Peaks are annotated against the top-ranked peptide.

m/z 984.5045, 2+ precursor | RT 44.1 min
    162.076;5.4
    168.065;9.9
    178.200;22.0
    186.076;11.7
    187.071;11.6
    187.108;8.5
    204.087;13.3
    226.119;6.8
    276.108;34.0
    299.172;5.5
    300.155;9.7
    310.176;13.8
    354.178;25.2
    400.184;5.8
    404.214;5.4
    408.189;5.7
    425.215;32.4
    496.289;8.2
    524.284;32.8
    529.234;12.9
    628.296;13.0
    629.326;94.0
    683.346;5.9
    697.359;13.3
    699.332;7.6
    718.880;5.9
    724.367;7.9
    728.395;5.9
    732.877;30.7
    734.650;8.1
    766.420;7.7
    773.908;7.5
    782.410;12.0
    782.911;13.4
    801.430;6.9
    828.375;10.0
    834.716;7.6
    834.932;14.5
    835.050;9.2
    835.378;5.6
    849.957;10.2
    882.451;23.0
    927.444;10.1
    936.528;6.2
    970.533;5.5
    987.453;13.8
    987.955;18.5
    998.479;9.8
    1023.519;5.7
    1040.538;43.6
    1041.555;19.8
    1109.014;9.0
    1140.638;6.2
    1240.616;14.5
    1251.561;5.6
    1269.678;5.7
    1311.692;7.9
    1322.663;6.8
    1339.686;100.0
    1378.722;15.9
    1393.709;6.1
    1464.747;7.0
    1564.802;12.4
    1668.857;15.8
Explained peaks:
* 404.214 = y4
* 629.326 = y7
* 728.395 = y8
* 970.533 = y10
* 1140.638 = y12
* 1269.678 = y13
* 1668.857 = y17
* 834.932 = y17++
* 187.071 = b2
* 300.155 = b3
* 699.332 = b7
* 828.375 = b8
* 927.444 = b9
* 998.479 = b10
* 1240.616 = b12
* 1339.686 = b13
* 718.880 = b14++
* 1564.802 = b16
* 882.451 = b18++
* 187.108 = y2-H2O
* 1322.663 = b13-NH3
* 1311.692 = a13
* 226.119 = int PGA
* 299.172 = int QAV
* 354.178 = int PGAQ
* 400.184 = int PSSQ
* 425.215 = int PGAQA
* 524.284 = int PGAQAV
* 628.296 = int PSSQEV
Assignment: DALPSSQEVAKNVPGAQAVS
Estimated probability: 0.99
Matched intensity: 54%
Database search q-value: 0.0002
Species: Physcomitrium patens

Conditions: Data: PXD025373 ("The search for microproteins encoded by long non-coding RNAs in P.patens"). This one is from Physcomitrium patens. No protease step here; the peptides were measured undigested. These are HCD spectra acquired on Q Exactive HF.